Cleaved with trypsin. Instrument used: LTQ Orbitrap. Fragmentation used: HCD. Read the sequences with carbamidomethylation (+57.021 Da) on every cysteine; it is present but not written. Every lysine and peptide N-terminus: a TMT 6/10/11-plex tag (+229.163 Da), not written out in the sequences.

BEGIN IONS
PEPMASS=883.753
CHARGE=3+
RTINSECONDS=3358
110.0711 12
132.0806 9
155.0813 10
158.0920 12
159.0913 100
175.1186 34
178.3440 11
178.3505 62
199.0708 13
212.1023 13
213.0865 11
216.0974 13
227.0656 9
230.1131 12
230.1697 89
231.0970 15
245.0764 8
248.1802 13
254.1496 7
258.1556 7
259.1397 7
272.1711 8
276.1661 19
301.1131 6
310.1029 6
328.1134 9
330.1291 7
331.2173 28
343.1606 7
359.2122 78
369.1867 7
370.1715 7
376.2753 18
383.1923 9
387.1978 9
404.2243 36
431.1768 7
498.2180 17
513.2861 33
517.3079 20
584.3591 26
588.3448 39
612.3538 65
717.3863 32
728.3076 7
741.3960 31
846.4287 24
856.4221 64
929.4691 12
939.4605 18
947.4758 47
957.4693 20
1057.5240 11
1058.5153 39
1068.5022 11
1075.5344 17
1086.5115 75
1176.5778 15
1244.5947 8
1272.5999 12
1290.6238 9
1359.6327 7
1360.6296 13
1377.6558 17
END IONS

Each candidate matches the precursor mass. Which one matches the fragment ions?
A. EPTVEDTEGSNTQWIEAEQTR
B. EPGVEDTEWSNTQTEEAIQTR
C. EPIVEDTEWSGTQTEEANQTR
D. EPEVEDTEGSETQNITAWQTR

The answer is B. b and y ions that find a matching peak: 5 for A, 21 for B, 4 for C and 4 for D.

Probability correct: 99%
Peak labels: {"155.0813": "internal PG", "158.0920": "y1-NH3", "159.0913": "immonium W", "175.1186": "y1", "212.1023": "internal TQ-H2O", "213.0865": "internal TE-H2O", "216.0974": "internal NT", "227.0656": "internal ED-H2O", "230.1131": "internal TQ", "230.1697": "tag ion", "231.0970": "internal TE", "245.0764": "internal ED", "254.1496": "internal PGV", "258.1556": "y2-H2O", "259.1397": "y2-NH3", "276.1661": "y2", "330.1291": "internal EEA", "331.2173": "a1", "359.2122": "b1", "383.1923": "internal PGVE", "387.1978": "y3-NH3", "404.2243": "y3", "431.1768": "internal TEEA", "498.2180": "internal PGVED", "513.2861": "b3", "517.3079": "y4", "584.3591": "a4", "588.3448": "y5", "612.3538": "b4", "717.3863": "y6", "741.3960": "b5", "846.4287": "y7", "856.4221": "b6", "929.4691": "y8-H2O", "939.4605": "b7-H2O", "947.4758": "y8", "957.4693": "b7", "1057.5240": "y9-H2O", "1058.5153": "y9-NH3", "1068.5022": "b8-H2O", "1075.5344": "y9", "1086.5115": "b8", "1176.5778": "y10", "1244.5947": "a9", "1272.5999": "b9", "1290.6238": "y11", "1359.6327": "b10", "1360.6296": "y12-NH3", "1377.6558": "y12"}